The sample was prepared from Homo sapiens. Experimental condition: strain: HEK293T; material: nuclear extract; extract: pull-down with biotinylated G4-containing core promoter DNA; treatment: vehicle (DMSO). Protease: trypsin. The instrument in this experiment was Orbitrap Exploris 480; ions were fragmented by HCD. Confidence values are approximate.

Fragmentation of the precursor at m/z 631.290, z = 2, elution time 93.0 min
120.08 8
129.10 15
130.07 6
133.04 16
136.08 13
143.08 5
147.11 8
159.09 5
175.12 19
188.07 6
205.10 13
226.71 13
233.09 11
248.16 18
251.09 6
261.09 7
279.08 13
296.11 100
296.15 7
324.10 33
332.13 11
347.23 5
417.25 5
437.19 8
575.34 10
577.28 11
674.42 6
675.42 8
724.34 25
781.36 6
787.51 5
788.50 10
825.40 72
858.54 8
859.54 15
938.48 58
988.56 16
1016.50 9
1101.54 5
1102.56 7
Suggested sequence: C[Carbamidomethyl]YITFC[Carbamidomethyl]LER - secure
Monoisotopic mass: 1260.5631 Da; Explained intensity: 60%; Bonds covered: 7 of 8; From protein: U3 small nucleolar RNA-associated protein 6 homolog (UTP6, Q9NYH9); Position in protein: 328-336; Organism: Homo sapiens; Order taken from the database: L7-E8
Interpreted peaks: 120.08 -> immonium F; 133.04 -> a1; 136.08 -> immonium Y; 175.12 -> y1; 296.11 -> a2; 324.10 -> b2; 417.25 -> y3; 437.19 -> b3; 577.28 -> y4; 724.34 -> y5; 825.40 -> y6; 938.48 -> y7; 1101.54 -> y8